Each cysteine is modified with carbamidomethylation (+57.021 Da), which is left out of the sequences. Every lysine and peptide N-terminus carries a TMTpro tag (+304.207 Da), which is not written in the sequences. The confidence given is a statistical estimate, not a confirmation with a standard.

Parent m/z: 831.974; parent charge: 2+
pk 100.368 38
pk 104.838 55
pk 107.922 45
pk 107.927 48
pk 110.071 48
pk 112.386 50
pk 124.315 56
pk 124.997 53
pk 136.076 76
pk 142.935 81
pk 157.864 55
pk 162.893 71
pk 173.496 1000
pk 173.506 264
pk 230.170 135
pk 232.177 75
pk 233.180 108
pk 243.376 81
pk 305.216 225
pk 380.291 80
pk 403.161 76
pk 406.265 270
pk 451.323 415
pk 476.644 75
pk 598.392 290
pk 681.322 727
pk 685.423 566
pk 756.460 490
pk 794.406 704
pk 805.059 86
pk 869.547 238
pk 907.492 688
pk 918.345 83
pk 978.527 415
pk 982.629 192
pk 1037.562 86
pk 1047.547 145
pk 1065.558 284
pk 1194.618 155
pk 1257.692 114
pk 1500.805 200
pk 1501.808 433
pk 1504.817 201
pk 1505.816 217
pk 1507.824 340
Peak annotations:
ion	m/z
y1	451.323
y2	598.392
y3	685.423
y4	756.460
y5	869.547
y6	982.629
y8	1257.692
b1	406.265
b3	681.322
b4	794.406
b5	907.492
b6	978.527
b7	1065.558
b7-H2O	1047.547
b8-H2O	1194.618
a7	1037.562
whole tag	305.216
Suggested sequence: TCDLLASFK [secure]
Formula: C62[13C]14H125N13[15N]4O21S
Matched intensity: 59%
Bond coverage: 7 of 8
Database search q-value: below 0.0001
Neutral mass: 1661.933 Da
Stretches of unproven order: C2-D3

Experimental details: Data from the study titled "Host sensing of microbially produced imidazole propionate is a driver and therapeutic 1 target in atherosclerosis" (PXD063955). Species of origin: Mus musculus. The proteins had been digested by trypsin. Which instrument and fragmentation? Orbitrap Fusion and HCD.